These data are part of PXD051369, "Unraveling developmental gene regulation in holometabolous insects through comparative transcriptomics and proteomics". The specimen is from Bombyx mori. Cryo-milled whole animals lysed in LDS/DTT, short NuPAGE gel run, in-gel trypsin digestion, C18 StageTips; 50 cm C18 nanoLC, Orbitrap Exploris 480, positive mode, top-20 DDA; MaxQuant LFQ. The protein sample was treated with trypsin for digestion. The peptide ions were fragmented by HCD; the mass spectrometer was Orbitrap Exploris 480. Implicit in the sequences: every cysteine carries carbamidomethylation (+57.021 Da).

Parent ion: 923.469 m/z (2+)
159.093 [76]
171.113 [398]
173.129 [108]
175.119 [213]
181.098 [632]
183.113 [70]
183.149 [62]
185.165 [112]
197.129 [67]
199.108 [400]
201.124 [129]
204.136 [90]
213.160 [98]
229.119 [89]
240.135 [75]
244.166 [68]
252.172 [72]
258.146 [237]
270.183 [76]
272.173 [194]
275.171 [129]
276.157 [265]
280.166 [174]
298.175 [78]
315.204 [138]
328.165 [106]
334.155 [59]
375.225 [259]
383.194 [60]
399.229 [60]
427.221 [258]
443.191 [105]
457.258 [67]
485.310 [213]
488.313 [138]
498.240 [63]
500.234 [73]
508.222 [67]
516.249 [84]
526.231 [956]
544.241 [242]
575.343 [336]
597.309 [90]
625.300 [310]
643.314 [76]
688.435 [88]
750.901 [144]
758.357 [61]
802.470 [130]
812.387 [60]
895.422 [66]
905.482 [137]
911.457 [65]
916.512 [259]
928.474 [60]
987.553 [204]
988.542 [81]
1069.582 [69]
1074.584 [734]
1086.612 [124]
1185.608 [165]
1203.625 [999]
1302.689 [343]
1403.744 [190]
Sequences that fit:
1) [Gln->pyro-Glu]-QSFPTVESANNLSLVEK 99%
Formula: C81H128N20O29
Calculated mass: 1844.9156 Da
Intensity explained: 76%
Bonds covered: 13 of 16
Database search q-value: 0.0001
Species: Bombyx mori
Neutral mass: 1844.923 Da
Matched peaks:
159.093 [76] n/a
171.113 [398] internal-PT-CO
173.129 [108] internal-TV-CO
175.119 [213] n/a
181.098 [632] internal-PT-H2O
183.113 [70] internal-TV-H2O
183.149 [62] n/a
185.165 [112] internal-LV-CO
197.129 [67] n/a
199.108 [400] internal-PT
201.124 [129] internal-TV
204.136 [90] n/a
213.160 [98] internal-LV
229.119 [89] internal-VE
240.135 [75] n/a
244.166 [68] n/a
252.172 [72] n/a
258.146 [237] y2-H2O
270.183 [76] n/a
272.173 [194] n/a
275.171 [129] n/a
276.157 [265] y2
280.166 [174] internal-PTV-H2O
298.175 [78] internal-PTV
315.204 [138] n/a
328.165 [106] n/a
334.155 [59] n/a
375.225 [259] y3
383.194 [60] n/a
399.229 [60] n/a
427.221 [258] internal-PTVE
443.191 [105] b4
457.258 [67] n/a
485.310 [213] n/a
488.313 [138] y4
498.240 [63] n/a
500.234 [73] n/a
508.222 [67] n/a
516.249 [84] a5
526.231 [956] b5-H2O
544.241 [242] b5
575.343 [336] y5
597.309 [90] n/a
625.300 [310] b6-H2O
643.314 [76] b6
688.435 [88] y6
750.901 [144] y14++
758.357 [61] n/a
802.470 [130] y7
812.387 [60] n/a
895.422 [66] n/a
905.482 [137] n/a
911.457 [65] n/a
916.512 [259] y8
928.474 [60] n/a
987.553 [204] y9
988.542 [81] n/a
1069.582 [69] n/a
1074.584 [734] y10
1086.612 [124] n/a
1185.608 [165] y11-H2O
1203.625 [999] y11
1302.689 [343] y12
1403.744 [190] y13